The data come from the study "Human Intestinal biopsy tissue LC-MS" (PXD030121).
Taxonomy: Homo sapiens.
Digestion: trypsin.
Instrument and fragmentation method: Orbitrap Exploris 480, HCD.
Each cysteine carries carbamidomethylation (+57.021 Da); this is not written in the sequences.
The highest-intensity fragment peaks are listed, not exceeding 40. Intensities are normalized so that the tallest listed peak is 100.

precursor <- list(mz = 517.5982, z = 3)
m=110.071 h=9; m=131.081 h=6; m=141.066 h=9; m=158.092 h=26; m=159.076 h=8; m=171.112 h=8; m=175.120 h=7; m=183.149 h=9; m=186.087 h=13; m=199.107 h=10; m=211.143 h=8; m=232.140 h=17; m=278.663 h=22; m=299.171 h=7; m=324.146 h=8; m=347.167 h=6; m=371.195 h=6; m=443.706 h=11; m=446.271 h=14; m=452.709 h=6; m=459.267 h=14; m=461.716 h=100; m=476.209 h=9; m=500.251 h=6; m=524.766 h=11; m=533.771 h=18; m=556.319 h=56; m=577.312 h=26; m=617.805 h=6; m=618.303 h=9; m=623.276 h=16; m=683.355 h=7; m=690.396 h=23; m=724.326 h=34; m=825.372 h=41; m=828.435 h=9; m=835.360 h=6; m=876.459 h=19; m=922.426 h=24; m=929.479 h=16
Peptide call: NALWHTGNTPGQVR
Match confidence: very strong, 99%
Alternatives: none
Modifications: none
Matched intensity: 35%
Bond coverage: 8 of 13
Neutral mass: 1549.773 Da
Order taken from the database: N1-A2, G7-T9, G11-V13
Peak annotations: 110.071 imm H, 158.092 a2, 175.120 y1, 186.087 b2, 278.663 y5++, 299.171 b3, 459.267 y4, 524.766 y10-H2O++, 533.771 y10++, 556.319 y5, 617.805 y11-H2O++, 618.303 y11-NH3++, 683.355 y12++, 828.435 y8, 929.479 y9
Probably mixed in: ASGELMTVAR (2+, m/z 517.77): 159.076 b2, 446.271 y4, 577.312 y5, 690.396 y6, 876.459 y8